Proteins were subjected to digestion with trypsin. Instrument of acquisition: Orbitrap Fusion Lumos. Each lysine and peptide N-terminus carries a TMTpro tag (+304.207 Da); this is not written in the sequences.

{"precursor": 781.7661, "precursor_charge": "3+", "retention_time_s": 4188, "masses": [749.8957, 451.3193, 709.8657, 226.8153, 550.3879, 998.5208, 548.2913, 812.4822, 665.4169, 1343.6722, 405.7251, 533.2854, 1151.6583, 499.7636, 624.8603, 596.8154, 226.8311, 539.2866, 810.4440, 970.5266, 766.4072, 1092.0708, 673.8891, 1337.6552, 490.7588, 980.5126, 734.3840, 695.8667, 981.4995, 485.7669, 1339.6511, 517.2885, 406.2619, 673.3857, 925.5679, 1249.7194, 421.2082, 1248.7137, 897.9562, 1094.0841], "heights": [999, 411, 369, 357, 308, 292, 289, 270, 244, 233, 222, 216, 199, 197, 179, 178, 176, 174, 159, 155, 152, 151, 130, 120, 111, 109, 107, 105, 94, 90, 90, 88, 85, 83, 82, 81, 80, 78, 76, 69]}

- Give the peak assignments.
  y1 at 451.32, b10++ at 709.87, y2 at 550.39, b6 at 998.52, b7++ at 548.29, y4 at 812.48, y3 at 665.42, b4++ at 405.73, y7 at 1151.66, b6++ at 499.76, y8++ at 624.86, b8++ at 596.82, b7-H2O++ at 539.29, b4 at 810.44, a6 at 970.53, b11++ at 766.41, y9++ isotope at 673.89, b6-H2O++ at 490.76, b6-H2O at 980.51, b6-NH3 at 981.50, y9++ at 673.39, y5 at 925.57, y8 isotope at 1249.72, internal PPPE at 421.21, y8 at 1248.71

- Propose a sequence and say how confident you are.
  RYADTSPPPEIFDVK, 0.99